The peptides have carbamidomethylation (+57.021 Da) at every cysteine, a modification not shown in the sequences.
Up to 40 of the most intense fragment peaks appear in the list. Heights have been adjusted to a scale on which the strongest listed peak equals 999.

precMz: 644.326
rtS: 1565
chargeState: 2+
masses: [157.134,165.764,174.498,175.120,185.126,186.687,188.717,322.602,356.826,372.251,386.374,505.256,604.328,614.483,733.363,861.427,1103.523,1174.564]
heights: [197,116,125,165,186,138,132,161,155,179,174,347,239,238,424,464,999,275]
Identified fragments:
1103.523	y10
861.427	y7
733.363	y6
505.256	y4
1174.564	y11
604.328	y5
157.134	a2
185.126	b2
175.120	y1
Plausible peptides:
- IAGGQQEVCGIR 99%
Matched intensity: 70%
Bonds covered: 7 of 11
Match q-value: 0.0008
Order not shown by the fragments: G3-Q5, C9-I11

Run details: Sample species: Arabidopsis thaliana. Peptides were generated by digestion with trypsin.